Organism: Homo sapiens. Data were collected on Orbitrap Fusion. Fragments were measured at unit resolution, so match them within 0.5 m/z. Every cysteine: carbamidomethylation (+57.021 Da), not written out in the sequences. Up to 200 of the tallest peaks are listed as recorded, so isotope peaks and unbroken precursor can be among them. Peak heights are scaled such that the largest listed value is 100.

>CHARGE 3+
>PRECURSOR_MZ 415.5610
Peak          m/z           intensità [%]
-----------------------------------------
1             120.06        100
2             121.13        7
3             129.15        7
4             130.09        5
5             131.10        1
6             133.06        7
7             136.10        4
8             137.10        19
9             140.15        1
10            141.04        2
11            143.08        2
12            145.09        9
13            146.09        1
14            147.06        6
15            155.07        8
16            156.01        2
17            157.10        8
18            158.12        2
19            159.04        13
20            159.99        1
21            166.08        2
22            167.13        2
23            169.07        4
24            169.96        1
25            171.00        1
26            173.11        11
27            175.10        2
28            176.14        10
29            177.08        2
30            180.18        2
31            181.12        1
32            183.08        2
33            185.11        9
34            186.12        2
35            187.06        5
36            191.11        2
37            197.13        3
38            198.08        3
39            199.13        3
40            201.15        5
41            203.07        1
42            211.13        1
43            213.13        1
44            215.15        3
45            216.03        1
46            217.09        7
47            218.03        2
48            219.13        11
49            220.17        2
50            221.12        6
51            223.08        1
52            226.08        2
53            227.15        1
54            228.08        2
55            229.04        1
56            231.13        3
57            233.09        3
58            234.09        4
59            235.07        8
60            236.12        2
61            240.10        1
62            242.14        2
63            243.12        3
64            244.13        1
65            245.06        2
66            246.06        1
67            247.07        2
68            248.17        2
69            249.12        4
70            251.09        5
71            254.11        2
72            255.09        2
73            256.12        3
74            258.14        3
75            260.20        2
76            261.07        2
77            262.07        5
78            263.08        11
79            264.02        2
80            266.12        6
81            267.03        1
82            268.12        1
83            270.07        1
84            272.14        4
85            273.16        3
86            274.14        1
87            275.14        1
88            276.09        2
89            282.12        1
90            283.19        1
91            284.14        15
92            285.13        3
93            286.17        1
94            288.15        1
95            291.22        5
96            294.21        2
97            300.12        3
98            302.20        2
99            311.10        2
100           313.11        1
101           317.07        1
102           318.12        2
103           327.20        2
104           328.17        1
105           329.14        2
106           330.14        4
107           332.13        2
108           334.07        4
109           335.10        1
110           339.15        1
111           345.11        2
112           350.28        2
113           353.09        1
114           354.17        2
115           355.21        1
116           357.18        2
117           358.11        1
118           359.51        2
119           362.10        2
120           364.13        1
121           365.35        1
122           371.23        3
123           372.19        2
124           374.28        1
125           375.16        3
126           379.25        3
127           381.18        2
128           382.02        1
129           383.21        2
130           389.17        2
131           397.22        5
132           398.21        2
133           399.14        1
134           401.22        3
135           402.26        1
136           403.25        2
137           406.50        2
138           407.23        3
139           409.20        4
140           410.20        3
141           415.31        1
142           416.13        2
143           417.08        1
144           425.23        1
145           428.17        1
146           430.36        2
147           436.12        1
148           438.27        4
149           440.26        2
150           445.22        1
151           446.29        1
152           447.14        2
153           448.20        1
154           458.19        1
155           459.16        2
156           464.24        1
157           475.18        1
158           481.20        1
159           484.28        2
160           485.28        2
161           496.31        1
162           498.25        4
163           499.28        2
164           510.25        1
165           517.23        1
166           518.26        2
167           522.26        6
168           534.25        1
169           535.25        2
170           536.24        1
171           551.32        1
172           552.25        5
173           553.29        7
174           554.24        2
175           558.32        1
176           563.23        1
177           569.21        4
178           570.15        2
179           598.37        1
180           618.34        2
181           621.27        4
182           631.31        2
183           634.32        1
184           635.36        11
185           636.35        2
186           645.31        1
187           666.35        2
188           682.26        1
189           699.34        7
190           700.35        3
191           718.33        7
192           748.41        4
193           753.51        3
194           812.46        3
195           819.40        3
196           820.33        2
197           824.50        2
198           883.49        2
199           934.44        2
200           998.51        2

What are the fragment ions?
120.06 = imm. F, 137.10 = y(1)-H2O, 219.13 = a(2), 155.07 = y(1), 699.34 = y(5), 291.22 = y(2), 438.27 = y(3), 700.35 = y(5) 13C, 812.46 = y(6), 883.49 = y(7), 247.07 = b(2)

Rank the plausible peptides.
VFDAIM[+15.9949]NFK[+8.0142]K[+8.0142]
How sure: confident

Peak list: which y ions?
y1, y2, y3, y5, y6 and y7.

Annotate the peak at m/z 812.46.
The ion y(6) gives the peak at m/z 812.46; it corresponds to the last 6 residues (IMNFKK), charge 1+.

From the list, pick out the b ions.
b2.

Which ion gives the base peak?
m/z 120.06 = imm. F; the immonium ion of phenylalanine.